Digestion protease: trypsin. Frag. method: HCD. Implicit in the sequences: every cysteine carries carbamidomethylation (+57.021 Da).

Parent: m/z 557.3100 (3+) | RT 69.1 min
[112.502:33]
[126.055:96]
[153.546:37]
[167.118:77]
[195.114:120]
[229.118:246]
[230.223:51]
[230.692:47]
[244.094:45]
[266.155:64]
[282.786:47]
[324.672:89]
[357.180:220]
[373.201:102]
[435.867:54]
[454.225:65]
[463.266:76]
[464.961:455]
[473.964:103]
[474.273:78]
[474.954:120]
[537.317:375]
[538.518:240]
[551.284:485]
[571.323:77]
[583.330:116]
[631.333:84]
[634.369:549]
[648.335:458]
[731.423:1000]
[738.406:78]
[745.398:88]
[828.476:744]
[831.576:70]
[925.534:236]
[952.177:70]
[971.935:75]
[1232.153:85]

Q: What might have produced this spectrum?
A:
1. IDQPPPPPPPPPPAPR (99%)

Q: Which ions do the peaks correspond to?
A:
internal-PP-CO 167.118
internal-PP 195.114
b2+ 229.118
internal-DQ 244.094
b3+ 357.180
b4+ 454.225
y9++ 463.266
y5+ 537.317
b5+ 551.284
internal-PPPPPP 583.330
y6+ 634.369
b6+ 648.335
y7+ 731.423
b7+ 745.398
y8+ 828.476
y9+ 925.534

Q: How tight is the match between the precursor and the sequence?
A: Theory gives m/z 557.3069; the error is then +5.6 ppm.

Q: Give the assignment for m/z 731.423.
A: Assignment for m/z 731.423: y7+, i.e. the last 7 residues (PPPPAPR), charge 1+.

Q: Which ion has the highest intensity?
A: That's y7+ at m/z 731.423, in other words the last 7 residues (PPPPAPR), charge 1+.

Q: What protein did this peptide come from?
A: Disabled homolog 2-interacting protein (DAB2IP, Q5VWQ8), residues 917 to 932.